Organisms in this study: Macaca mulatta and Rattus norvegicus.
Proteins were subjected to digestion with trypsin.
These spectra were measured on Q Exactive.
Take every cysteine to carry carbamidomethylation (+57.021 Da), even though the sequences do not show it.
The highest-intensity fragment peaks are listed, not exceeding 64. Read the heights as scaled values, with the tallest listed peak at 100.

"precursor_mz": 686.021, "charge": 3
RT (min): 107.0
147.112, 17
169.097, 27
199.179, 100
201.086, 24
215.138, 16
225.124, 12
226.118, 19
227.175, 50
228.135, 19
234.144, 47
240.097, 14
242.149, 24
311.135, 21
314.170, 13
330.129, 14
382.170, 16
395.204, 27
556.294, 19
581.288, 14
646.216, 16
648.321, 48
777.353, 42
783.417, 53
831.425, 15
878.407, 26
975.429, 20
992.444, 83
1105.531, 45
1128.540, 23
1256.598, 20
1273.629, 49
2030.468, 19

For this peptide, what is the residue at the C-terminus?
Lysine, i.e. K.

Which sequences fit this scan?
LLEAEVQPAINTEDADLSK, probability 99%

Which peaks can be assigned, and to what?
147.112 → y(1)
169.097 → int(PA)
199.179 → a(2)
201.086 → int(EA)
226.118 → int(QP)
227.175 → b(2)
228.135 → int(VQ)
234.144 → y(2)
314.170 → int(LEA)
330.129 → int(EAE)
556.294 → b(5)
648.321 → y(6)
777.353 → y(7)
783.417 → b(7)
878.407 → y(8)
975.429 → y(9)-NH3
992.444 → y(9)
1105.531 → y(10)
1256.598 → y(12)-NH3
1273.629 → y(12)

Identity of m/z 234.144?
Peak at m/z 234.144, assigned y(2): the last 2 residues (SK), charge 1+.

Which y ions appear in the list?
y1, y2, y6, y7, y8, y9, y10 and y12.

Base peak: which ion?
The peak at m/z 199.179 belongs to a(2), i.e. the first 2 residues (LL), charge 1+, minus CO.

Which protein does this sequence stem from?
A-kinase anchor protein 5 (AKAP5, H9EXM2, Macaca mulatta), residues 100 to 118 (shared; other genes: 1).